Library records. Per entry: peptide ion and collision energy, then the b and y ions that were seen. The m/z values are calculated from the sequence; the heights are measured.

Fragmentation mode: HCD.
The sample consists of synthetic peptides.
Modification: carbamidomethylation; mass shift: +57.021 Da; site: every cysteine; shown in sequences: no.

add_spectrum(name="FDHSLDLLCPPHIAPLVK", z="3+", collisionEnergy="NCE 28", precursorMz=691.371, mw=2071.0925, mz=[147.113, 246.181, 389.253, 400.162, 437.779, 456.318, 471.240, 486.305, 487.194, 527.355, 566.321, 600.278, 622.863, 640.439, 679.405, 715.305, 716.838, 736.918, 773.380, 777.498, 793.460, 808.898, 828.389, 836.976, 874.551, 913.967, 941.473, 963.501, 971.604, 1101.503, 1131.634], intensity=[31, 12, 12, 31, 8, 15, 8, 100, 15, 12, 23, 12, 8, 8, 15, 15, 8, 23, 8, 12, 19, 27, 27, 27, 23, 23, 35, 12, 58, 27, 12], annotation=["y1", "y2", "y7++", "b3", "y8++", "y4", "b8++", "y9++", "b4", "y5", "y10++", "b5", "y11++", "y6", "y12++", "b6", "b12++", "y13++", "b13++", "y7", "y14++", "b14++", "b7", "y15++", "y8", "b16++", "b8", "b17++", "y9", "b9", "y10"])

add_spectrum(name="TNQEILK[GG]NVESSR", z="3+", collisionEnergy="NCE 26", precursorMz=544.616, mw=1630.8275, mz=[175.119, 216.098, 262.151, 289.151, 344.156, 346.172, 349.183, 467.241, 471.256, 473.199, 478.226, 523.783, 528.278, 577.294, 577.812, 580.325, 586.283, 642.333, 644.846, 691.337, 699.367, 708.876, 765.897, 933.475, 941.505, 1046.559, 1055.548], intensity=[3, 24, 4, 4, 8, 3, 22, 39, 5, 19, 100, 37, 6, 30, 6, 20, 20, 1, 19, 55, 14, 31, 9, 9, 6, 5, 2], annotation=["y1", "b2", "y2", "y5++", "b3", "y6++", "y3", "y7++", "b7++", "b4", "y4", "y8++", "b8++", "y5", "b9++", "y9++", "b5", "b10++", "y10++", "y6", "b6", "y11++", "y12++", "y7", "b7", "y8", "b8"])

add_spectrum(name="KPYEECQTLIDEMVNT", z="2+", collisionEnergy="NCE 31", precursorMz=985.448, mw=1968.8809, mz=[120.066, 226.155, 234.108, 333.177, 389.218, 464.217, 518.261, 518.724, 575.266, 631.808, 647.304, 689.321, 753.843, 819.363, 935.393, 1036.440, 1149.525, 1262.609, 1377.635, 1506.678, 1637.719, 1736.787], intensity=[7, 8, 88, 25, 8, 11, 18, 32, 51, 24, 25, 85, 44, 11, 36, 58, 100, 83, 40, 49, 31, 17], annotation=["y1", "b2", "y2", "y3", "b3", "y4", "b4", "b8++", "b9++", "b10++", "b5", "b11++", "b12++", "b13++", "b7", "b8", "b9", "b10", "b11", "b12", "b13", "b14"])

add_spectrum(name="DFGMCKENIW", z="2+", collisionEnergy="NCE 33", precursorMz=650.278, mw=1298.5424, mz=[205.097, 263.103, 318.181, 320.124, 434.670, 451.165, 490.720, 491.691, 548.234, 611.195, 689.362, 739.290, 849.392, 868.333, 980.433, 982.376, 1037.454, 1095.460], intensity=[100, 41, 14, 64, 1, 7, 2, 2, 2, 5, 6, 4, 11, 16, 4, 41, 9, 14], annotation=["y1", "b2", "y2", "b3", "b7++", "b4", "y7++", "b8++", "b9++", "b5", "y5", "b6", "y6", "b7", "y7", "b8", "y8", "b9"])

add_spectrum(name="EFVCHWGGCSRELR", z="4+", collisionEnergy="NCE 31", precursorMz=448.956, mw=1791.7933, mz=[175.119, 288.203, 417.246, 419.868, 439.219, 467.730, 473.212, 506.235, 555.258, 560.769, 629.299, 709.314], intensity=[6, 12, 2, 38, 5, 50, 64, 19, 3, 100, 32, 10], annotation=["y1", "y2", "y3", "y10+++", "y7++", "y8++", "y11+++", "y12+++", "y13+++", "y9++", "y10++", "y11++"])

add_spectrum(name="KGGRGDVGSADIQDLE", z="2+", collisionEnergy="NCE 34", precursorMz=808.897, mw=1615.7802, mz=[148.060, 261.145, 364.196, 376.171, 399.246, 407.712, 443.230, 456.268, 500.744, 504.230, 557.286, 571.295, 621.315, 678.829, 727.385, 735.371, 814.417, 885.454, 1000.481, 1113.565, 1241.623, 1356.650], intensity=[14, 12, 1, 1, 3, 6, 8, 1, 100, 4, 23, 23, 13, 43, 6, 4, 5, 10, 76, 14, 4, 6], annotation=["y1", "y2", "b8++", "y3", "b4", "b9++", "b10++", "b5", "b11++", "y4", "b12++", "b6", "b13++", "b14++", "b8", "b15++", "b9", "b10", "b11", "b12", "b13", "b14"])

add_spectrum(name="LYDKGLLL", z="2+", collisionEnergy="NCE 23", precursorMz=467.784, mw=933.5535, mz=[132.102, 245.186, 277.155, 345.695, 392.182, 402.237, 411.242, 520.277, 543.386, 577.298, 658.413, 690.382, 803.466, 821.477], intensity=[47, 17, 25, 2, 3, 11, 2, 2, 6, 5, 100, 49, 61, 53], annotation=["y1", "y2", "b2", "b6++", "b3", "b7++", "y7++", "b4", "y5", "b5", "y6", "b6", "b7", "y7"])

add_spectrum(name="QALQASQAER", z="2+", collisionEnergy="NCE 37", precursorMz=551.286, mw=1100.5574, mz=[175.119, 200.103, 304.162, 313.187, 375.199, 503.257, 590.289, 661.326, 789.385, 902.469, 973.506], intensity=[29, 29, 7, 30, 14, 12, 59, 100, 68, 70, 15], annotation=["y1", "b2", "y2", "b3", "y3", "y4", "y5", "y6", "y7", "y8", "y9"])

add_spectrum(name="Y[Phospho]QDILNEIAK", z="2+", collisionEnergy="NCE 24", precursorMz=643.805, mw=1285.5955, mz=[147.113, 218.150, 331.234, 372.096, 460.277, 487.122, 522.290, 574.320, 600.207, 687.404, 713.291, 800.488, 827.333, 915.515, 956.376, 1069.460, 1140.497], intensity=[11, 16, 7, 64, 8, 28, 6, 28, 18, 68, 8, 23, 1, 100, 4, 7, 5], annotation=["y1", "y2", "y3", "b2", "y4", "b3", "y9++", "y5", "b4", "y6", "b5", "y7", "b6", "y8", "b7", "b8", "b9"])

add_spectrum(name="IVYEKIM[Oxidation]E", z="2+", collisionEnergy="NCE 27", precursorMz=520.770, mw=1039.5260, mz=[148.060, 213.160, 295.096, 408.180, 414.694, 536.275, 633.361, 665.317, 828.381, 927.449], intensity=[1, 26, 2, 4, 6, 9, 2, 11, 100, 14], annotation=["y1", "b2", "y2", "y3", "y6++", "y4", "b5", "y5", "y6", "y7"])

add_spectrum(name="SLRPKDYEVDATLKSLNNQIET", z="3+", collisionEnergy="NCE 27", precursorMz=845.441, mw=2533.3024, mz=[120.066, 201.123, 249.108, 357.224, 495.256, 544.790, 602.304, 637.822, 697.399, 744.888, 808.936, 966.015, 1023.037, 1087.066, 1143.608, 1203.600, 1488.769], intensity=[12, 6, 12, 18, 18, 24, 18, 18, 12, 24, 18, 29, 41, 100, 47, 18, 12], annotation=["y1", "b2", "y2", "b3", "b8++", "b9++", "b10++", "b11++", "b6", "b13++", "b14++", "b17++", "b18++", "b19++", "b20++", "b10", "b13"])

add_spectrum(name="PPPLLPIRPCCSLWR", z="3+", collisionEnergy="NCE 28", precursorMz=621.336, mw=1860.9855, mz=[175.119, 195.113, 518.334, 672.837, 729.379, 785.921, 834.447, 882.974], intensity=[1, 10, 3, 31, 19, 9, 100, 26], annotation=["y1", "b2", "b5", "y10++", "y11++", "y12++", "y13++", "y14++"])

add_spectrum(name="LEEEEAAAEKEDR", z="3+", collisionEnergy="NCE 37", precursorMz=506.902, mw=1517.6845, mz=[175.119, 243.134, 274.145, 290.146, 338.667, 374.185, 409.704, 419.188, 445.222, 509.744, 547.283, 574.265, 638.786, 676.326, 703.307, 747.363, 818.400, 889.437, 1018.480, 1147.523], intensity=[52, 41, 3, 35, 3, 18, 23, 25, 28, 18, 53, 15, 14, 53, 6, 100, 94, 68, 36, 14], annotation=["y1", "b2", "y4++", "y2", "y5++", "y6++", "y7++", "y3", "y8++", "y9++", "y4", "y10++", "y11++", "y5", "y12++", "y6", "y7", "y8", "y9", "y10"])

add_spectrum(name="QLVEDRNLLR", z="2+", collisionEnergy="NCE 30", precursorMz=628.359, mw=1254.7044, mz=[175.119, 242.150, 288.203, 336.219, 341.218, 393.733, 401.287, 458.254, 507.788, 515.330, 564.330, 585.288, 671.431, 741.389, 968.516, 1081.600], intensity=[100, 18, 3, 76, 4, 41, 3, 2, 9, 13, 10, 12, 31, 3, 8, 42], annotation=["y1", "b2", "y2", "y5++", "b3", "y6++", "y3", "y7++", "y8++", "y4", "y9++", "b5", "y5", "b6", "b8", "b9"])